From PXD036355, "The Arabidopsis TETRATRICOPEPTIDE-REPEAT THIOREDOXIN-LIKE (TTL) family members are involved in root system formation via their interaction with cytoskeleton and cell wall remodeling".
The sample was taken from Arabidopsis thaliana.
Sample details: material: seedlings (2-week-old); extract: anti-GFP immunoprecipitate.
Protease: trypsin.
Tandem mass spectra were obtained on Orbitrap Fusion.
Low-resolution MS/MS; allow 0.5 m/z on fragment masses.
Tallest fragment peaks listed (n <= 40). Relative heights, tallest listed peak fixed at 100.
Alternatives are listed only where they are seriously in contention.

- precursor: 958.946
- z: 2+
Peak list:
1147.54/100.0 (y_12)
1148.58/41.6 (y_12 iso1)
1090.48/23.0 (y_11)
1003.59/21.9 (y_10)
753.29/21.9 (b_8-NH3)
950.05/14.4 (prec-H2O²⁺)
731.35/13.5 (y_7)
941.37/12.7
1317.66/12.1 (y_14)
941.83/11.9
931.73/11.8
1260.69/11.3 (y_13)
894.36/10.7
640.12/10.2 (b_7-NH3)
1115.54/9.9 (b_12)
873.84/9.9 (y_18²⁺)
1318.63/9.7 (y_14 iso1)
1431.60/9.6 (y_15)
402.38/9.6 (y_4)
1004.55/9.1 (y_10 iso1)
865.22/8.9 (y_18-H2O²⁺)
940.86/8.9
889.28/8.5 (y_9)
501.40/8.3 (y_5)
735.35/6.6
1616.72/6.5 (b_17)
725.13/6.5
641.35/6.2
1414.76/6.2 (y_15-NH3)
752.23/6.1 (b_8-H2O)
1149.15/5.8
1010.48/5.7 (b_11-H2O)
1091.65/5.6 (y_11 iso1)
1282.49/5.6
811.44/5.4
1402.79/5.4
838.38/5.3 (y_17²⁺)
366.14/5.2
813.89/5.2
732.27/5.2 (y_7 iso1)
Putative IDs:
#1 GLADENGLGSNSADDVTGPK (secure, 99%)
Cleavages seen: 14 of 19
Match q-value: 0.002